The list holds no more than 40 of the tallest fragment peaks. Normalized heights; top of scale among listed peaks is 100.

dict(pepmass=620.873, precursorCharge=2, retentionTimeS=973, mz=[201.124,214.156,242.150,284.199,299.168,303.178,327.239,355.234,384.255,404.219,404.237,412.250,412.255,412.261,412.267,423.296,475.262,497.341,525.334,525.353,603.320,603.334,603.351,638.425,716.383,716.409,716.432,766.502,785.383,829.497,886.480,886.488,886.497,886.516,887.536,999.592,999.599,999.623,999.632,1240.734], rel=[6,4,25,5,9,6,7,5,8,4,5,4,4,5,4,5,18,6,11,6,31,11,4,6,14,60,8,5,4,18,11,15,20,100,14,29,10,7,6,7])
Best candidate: TIPYQLIKHK [0.90]
Theoretical neutral mass: 1239.7339 Da
Explained intensity: 29%
Backbone bonds with an ion: 4 of 9
Measured neutral mass: 1239.731 Da
Ion assignments:
  716.409 b6
  603.320 b5
  829.497 b7
  475.262 b4
  525.353 y4
  638.425 y5
  284.199 a3
  766.502 y6
  412.267 y3

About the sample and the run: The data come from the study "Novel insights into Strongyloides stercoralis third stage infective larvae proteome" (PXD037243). In terms of species, the sample is from Strongyloides stercoralis. Protease used: trypsin. Instrument for these spectra: TripleTOF 5600.